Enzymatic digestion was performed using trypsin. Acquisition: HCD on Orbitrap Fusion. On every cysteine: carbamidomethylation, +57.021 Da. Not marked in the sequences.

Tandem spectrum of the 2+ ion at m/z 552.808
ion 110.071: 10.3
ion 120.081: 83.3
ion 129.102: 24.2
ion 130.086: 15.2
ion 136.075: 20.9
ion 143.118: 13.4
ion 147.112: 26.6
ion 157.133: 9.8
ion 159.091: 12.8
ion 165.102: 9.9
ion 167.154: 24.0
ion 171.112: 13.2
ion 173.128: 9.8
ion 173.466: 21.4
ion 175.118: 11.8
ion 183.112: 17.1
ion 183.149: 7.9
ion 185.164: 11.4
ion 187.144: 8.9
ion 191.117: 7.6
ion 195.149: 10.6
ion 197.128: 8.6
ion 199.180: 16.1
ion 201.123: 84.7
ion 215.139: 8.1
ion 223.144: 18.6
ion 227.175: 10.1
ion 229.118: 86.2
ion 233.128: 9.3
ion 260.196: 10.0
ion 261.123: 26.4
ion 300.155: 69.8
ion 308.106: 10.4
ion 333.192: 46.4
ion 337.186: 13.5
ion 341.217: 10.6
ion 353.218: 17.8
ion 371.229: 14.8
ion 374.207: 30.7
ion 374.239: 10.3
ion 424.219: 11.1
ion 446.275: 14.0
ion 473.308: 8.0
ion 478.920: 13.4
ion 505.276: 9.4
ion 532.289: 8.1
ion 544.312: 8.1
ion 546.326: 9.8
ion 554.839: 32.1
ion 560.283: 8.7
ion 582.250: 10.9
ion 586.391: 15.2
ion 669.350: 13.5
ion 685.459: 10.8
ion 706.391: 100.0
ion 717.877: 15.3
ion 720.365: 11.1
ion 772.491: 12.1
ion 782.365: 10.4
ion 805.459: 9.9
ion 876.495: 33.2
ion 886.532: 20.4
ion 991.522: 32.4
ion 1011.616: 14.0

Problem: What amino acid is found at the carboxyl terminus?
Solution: The residue is lysine (K).

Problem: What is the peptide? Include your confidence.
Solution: IDAVPYIWK - high

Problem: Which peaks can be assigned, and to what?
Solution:
- 129.102: y1-18
- 130.086: y1-17
- 136.075: imm Y
- 143.118: internal AV-28
- 147.112: y1
- 159.091: imm W
- 171.112: internal AV
- 197.128: internal VP
- 201.123: a2
- 229.118: b2
- 233.128: internal PY-28
- 261.123: internal PY
- 300.155: b3
- 333.192: y2
- 374.207: internal PYI
- 446.275: y3
- 560.283: internal PYIW
- 706.391: y5
- 805.459: y6
- 876.495: y7
- 991.522: y8

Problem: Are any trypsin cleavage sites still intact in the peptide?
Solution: The peptide contains none.

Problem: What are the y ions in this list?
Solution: y1, y2, y3, y5, y6, y7 and y8.

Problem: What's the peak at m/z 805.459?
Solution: The identity of the m/z 805.459 peak is y6: the last 6 residues (VPYIWK), charge 1+.